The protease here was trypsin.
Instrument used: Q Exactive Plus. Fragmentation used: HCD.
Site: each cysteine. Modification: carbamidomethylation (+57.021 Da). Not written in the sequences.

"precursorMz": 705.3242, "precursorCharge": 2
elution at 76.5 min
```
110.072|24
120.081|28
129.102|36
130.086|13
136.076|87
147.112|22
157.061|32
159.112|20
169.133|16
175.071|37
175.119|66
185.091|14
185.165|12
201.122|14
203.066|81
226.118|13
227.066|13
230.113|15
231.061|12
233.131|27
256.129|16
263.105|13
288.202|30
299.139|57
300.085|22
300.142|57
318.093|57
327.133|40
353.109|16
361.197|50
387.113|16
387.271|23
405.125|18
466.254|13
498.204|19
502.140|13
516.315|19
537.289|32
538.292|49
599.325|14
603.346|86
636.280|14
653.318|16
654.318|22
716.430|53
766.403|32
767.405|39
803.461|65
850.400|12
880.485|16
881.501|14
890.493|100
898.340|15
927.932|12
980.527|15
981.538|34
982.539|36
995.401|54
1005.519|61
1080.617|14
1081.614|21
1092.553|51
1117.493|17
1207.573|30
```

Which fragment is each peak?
[(175.071, "a(2)"), (175.119, "y(1)"), (201.122, "SL internal"), (203.066, "b(2)"), (231.061, "DD internal"), (288.202, "y(2)"), (300.085, "b(3)-H2O"), (318.093, "b(3)"), (387.113, "b(4)-H2O"), (387.271, "y(3)"), (405.125, "b(4)"), (502.140, "b(5)-H2O"), (516.315, "y(4)"), (603.346, "y(5)"), (716.430, "y(6)"), (803.461, "y(7)"), (890.493, "y(8)"), (1005.519, "y(9)"), (1092.553, "y(10)"), (1207.573, "y(11)")]

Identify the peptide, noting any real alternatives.
SDDSDSSLSEVLR
Posterior probability: 99%